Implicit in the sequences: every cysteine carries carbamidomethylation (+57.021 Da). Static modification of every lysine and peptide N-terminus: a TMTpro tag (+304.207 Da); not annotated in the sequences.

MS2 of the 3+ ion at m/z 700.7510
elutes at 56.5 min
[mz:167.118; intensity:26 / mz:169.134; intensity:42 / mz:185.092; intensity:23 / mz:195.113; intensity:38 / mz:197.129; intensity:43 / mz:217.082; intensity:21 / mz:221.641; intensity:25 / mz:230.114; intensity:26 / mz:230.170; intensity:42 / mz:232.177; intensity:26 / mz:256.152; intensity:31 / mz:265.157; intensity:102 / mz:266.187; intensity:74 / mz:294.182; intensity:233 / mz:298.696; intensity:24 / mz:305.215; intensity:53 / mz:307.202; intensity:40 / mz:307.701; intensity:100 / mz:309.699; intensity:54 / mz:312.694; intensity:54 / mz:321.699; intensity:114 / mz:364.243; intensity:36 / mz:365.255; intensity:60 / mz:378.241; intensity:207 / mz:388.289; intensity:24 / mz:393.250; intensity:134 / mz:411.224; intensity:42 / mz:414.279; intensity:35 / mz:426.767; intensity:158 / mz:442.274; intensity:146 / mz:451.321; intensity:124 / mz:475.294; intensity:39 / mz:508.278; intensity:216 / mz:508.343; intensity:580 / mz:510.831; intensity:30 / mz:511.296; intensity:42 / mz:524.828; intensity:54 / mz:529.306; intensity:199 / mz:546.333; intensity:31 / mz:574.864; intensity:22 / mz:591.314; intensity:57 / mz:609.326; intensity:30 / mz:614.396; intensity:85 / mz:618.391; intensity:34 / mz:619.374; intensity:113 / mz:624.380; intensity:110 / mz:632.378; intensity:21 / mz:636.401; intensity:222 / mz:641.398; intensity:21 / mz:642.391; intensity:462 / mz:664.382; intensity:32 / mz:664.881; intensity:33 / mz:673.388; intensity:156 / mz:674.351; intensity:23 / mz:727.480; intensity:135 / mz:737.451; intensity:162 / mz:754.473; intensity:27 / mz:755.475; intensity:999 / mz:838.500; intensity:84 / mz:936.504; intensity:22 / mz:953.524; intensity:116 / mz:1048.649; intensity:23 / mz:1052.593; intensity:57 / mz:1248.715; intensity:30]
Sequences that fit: {"HSLLPPVVDTTQGK": "99%"}
PTMs: only the fixed ones
Explained intensity: 89%
Bond coverage: 13 of 13
Protein: Carboxylesterase 1C (Ces1c, P23953)
Protein positions: 19-32
Observed mass: 2099.231 Da
Residues whose order the peaks leave open: none
What each peak is:
b4 755.475
y2 508.343
b3 642.391
int PPV 294.182
y3 636.401
int PPVVD 508.278
b4²⁺ 378.241
b2 529.306
y4 737.451
b5²⁺ 426.767
y10²⁺ 673.388
b1 442.274
a4 727.480
int PPVV 393.250
y1 451.321
y6 953.524
b3²⁺ 321.699
y3-NH3 619.374
b3-H2O 624.380
b2²⁺ 265.157
a3 614.396
y5 838.500
y7 1052.593
b3-H2O²⁺ 312.694
b7²⁺ 524.828
whole tag 305.215
int PV 197.129
b2-H2O 511.296
int PVVD 411.224
int PV-CO 169.134
b6²⁺ 475.294
int PP 195.113
a1 414.279
y3-H2O 618.391
y10-H2O²⁺ M+1 664.881
y10-H2O²⁺ 664.382
b2-H2O²⁺ 256.152
int PPVVDT 609.326
y9 1248.715
int PP-CO 167.118
int TQ 230.114
b1²⁺ 221.641
b7 1048.649
y6-NH3 936.504
int DT 217.082

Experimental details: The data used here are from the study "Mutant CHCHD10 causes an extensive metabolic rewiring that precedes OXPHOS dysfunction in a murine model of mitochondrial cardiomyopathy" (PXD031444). The material is from Mus musculus. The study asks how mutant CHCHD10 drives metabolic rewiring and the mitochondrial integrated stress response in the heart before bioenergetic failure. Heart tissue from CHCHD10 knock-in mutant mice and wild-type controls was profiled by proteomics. Experimental condition: material: heart. The proteins underwent trypsin digestion. Recorded with HCD fragmentation (instrument: Orbitrap Fusion Lumos).